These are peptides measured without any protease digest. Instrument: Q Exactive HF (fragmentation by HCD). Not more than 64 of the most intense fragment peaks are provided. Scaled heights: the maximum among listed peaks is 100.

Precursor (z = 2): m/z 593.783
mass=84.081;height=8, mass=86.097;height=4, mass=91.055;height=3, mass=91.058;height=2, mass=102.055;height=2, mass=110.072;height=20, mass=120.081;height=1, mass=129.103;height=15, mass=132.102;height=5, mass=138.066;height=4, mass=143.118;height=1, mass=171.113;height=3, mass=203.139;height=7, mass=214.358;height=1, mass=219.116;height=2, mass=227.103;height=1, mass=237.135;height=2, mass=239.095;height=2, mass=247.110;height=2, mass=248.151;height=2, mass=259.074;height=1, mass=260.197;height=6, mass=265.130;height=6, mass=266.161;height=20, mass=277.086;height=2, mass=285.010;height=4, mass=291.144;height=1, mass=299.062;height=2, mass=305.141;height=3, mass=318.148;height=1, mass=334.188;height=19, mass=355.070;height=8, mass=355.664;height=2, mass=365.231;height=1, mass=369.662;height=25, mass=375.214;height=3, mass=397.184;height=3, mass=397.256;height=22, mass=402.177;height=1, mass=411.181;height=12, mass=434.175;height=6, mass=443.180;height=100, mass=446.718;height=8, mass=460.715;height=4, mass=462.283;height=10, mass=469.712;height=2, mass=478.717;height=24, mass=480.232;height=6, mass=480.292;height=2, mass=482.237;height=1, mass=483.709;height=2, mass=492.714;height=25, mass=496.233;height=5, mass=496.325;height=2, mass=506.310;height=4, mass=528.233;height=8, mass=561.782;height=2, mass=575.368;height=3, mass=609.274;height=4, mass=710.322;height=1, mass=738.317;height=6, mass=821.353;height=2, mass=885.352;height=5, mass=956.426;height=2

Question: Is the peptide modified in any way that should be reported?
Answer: Yes. To be listed: oxidation on M7.

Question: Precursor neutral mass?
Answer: The calculation (m/z − 1.00728) × 2 returns 1185.551 Da.

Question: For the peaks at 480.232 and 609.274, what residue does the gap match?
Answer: A gap of 129.042 fits glutamate (E), residue mass 129.043.

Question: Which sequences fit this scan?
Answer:
- REGHEEM[Oxidation]VAL - very strong

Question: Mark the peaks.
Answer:
132.102  y1
203.139  y2
480.232  b4
609.274  b5
305.141  b5^2+
738.317  b6
369.662  b6^2+
885.352  b7
443.180  b7^2+
492.714  b8^2+
528.233  b9^2+
821.353  b7-CH4SO
434.175  b7-H2O^2+
483.709  b8-H2O^2+
710.322  a6
561.782  parent-CH4SO^2+
143.118  internal-VA-CO
171.113  internal-VA
219.116  internal-M[Oxidation]V-CO
247.110  internal-M[Oxidation]V
259.074  internal-EM[Oxidation]-H2O
277.086  internal-EM[Oxidation]
318.148  internal-M[Oxidation]VA
86.097  immonium L/I
102.055  immonium E
110.072  immonium H

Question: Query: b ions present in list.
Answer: b4, b5, b6, b7, b8 and b9.

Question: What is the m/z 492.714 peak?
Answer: The peak at m/z 492.714 is the ion b8^2+, which here means the first 8 residues (REGHEEMV), charge 2+.

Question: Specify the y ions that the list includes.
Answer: y1 and y2.

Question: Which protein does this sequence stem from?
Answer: Ankyrin repeat and KH domain-containing protein 1 (ANKHD1, Q8IWZ3), residues 480 to 489 (other genes whose proteins hold it: 1).